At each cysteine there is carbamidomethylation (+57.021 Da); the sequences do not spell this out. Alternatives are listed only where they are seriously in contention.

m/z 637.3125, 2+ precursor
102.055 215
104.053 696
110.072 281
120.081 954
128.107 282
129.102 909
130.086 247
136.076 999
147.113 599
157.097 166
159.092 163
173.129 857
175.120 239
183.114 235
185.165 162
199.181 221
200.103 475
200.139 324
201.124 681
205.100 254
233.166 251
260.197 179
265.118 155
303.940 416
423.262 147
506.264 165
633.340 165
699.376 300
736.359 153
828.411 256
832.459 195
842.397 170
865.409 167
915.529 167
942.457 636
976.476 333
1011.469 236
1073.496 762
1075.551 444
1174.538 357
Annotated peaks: 102.055 imm E, 104.053 imm M, 120.081 imm F, 129.102 y1-H2O, 130.086 y1-NH3, 136.076 imm Y, 147.113 y1, 173.129 a2, 183.114 b2-H2O, 201.124 b2, 260.197 y2, 423.262 y3, 699.376 y5, 828.411 y6, 942.457 y7, 1073.496 y8, 1174.538 y9
Likeliest peptide: VTMNEFEYLK (0.99)
Modifications: none
Chemical formula: C58H88N12O18S
Theoretical neutral mass: 1272.6060 Da
Share of listed intensity explained: 62%
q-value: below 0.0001
Protein's organism: Mus musculus
Order taken from the database: F6-E7

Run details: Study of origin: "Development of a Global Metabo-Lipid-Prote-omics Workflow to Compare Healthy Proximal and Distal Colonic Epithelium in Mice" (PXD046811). Sample origin: Mus musculus. Proteins were cut into peptides with trypsin. The spectra come from Q Exactive HF-X, and fragmentation was by HCD.